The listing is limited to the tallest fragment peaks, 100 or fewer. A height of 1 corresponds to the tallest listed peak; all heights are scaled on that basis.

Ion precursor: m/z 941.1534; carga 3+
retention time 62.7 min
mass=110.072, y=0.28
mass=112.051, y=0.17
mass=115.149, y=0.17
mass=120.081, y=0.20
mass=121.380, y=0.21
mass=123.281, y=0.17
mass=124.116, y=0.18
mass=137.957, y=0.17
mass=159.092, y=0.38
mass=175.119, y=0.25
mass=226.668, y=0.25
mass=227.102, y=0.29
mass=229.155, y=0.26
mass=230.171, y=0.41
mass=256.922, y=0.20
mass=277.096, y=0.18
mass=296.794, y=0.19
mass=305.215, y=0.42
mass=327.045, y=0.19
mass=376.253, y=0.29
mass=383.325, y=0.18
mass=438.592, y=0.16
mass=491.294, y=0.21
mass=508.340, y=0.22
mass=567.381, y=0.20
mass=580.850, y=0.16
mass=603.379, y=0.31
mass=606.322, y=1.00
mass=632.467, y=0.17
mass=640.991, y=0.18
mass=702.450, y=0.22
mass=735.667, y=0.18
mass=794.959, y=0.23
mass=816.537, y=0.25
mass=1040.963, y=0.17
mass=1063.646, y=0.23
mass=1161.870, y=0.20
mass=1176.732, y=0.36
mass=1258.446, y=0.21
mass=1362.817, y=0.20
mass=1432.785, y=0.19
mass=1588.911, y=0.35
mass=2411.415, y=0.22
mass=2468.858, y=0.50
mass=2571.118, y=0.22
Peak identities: 175.119 y1; 1063.646 y6; 1176.732 y7; 1362.817 y8; 1588.911 y10; 794.959 y10++; 491.294 b1; 606.322 b2; 159.092 immonium W; 305.215 cleaved tag
Shortlist:
  [TMTpro]-WDPTANEDPEWILVEK[TMTpro]DR - high, 90%
Molecular formula: C115[13C]14H195N27[15N]4O39; Theoretical neutral mass: 2820.4580 Da; Protein: Reticulocalbin-2 (RCN2, Q14257); Taxon: Homo sapiens; Precursor neutral mass: 2820.438 Da; Order not fixed by the main ion series: P3-D8, P9-E10, L13-D17

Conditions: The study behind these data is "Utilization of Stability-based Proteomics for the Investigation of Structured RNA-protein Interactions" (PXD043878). Sample origin: Homo sapiens. Conditions of this sample: strain: LNCaP; material: nuclear lysate. The protease here was trypsin. Instrument: Orbitrap Exploris 480 (fragmentation by HCD).